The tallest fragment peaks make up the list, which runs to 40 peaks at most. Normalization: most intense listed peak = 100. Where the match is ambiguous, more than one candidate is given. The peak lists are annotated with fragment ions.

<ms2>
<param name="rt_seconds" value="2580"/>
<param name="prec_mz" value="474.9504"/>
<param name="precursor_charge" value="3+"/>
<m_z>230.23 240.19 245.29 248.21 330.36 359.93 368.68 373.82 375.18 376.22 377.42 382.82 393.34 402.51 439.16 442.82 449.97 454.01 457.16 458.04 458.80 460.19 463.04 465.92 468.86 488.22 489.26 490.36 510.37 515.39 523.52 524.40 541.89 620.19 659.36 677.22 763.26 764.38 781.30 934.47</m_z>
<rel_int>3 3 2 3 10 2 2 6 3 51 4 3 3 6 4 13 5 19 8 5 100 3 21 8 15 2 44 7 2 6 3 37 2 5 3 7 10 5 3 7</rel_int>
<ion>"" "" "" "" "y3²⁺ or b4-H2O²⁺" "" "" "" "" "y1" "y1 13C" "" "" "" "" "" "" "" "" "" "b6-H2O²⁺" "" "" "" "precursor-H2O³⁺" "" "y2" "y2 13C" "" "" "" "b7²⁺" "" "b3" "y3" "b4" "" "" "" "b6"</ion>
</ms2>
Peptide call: (+229.16)-DFQGSK(+42.01)LK(+229.16) (0.99)
Modifications: a TMT 6/10/11-plex tag on the N-terminus, acetylation on K6 and a TMT 6/10/11-plex tag on K8; Matched intensity: 65%; Backbone bonds with an ion: 5 of 7; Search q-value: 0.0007; Protein: RNA-binding protein EWS (EWSR1, Q01844); Position in protein: 434-441

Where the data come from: Taxonomy: Homo sapiens. Sample details: material: cells; health: high grade serous ovarian cancer; extract: acetyl-lysine peptide enrichment (acetylome); multiplexed conditions: cell line pairs (platinum-sensitive and resistant), carboplatin 8 h, 24 h or vehicle, plus bridge channel. Proteins were proteolysed with trypsin. Mass spectrometer Orbitrap Fusion, fragmentation CID. MS2 resolution: low (0.5 m/z tolerance).